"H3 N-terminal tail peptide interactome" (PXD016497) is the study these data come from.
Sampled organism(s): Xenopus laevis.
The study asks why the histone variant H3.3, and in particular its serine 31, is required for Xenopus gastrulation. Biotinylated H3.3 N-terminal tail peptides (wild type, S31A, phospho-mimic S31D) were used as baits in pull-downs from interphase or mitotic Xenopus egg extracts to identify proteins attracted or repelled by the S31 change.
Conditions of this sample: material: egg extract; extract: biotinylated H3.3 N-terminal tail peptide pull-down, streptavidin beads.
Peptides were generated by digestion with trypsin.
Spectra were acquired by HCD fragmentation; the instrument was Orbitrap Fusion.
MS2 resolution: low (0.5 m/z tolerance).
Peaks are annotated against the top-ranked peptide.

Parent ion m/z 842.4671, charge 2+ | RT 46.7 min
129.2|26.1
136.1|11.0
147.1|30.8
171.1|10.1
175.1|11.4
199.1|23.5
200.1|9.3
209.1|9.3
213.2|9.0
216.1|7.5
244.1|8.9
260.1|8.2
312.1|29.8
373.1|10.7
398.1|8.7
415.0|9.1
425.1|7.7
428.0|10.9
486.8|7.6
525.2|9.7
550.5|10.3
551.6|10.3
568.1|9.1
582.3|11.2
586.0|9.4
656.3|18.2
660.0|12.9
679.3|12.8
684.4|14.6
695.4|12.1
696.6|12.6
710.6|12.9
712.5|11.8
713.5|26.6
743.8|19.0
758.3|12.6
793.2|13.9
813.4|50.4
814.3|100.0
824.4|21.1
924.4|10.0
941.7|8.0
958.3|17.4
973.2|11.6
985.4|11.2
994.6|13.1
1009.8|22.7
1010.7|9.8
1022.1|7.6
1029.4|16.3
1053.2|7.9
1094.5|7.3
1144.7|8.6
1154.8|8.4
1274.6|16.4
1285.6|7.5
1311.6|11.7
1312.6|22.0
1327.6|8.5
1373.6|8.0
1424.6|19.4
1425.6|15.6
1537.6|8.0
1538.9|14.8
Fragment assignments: 147.1 [y1], 260.1 [y2], 373.1 [y3], 958.3 [y8], 1029.4 [y9], 199.1 [b2], 312.1 [b3], 1311.6 [b12], 656.3 [b12^2], 1424.6 [b13], 1537.6 [b14], 171.1 [a2], 1425.6 [b13+i]
Proposed sequence: VVLVEDAGRNEELIK (99%)
PTMs: none | Calculated monoisotopic mass: 1682.9203 Da | Mass error: -0.4 ppm | Bonds covered: 7 of 14 | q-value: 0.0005 | Neutral mass: 1682.920 Da | Stretches of unproven order: V4-D6, G8-E12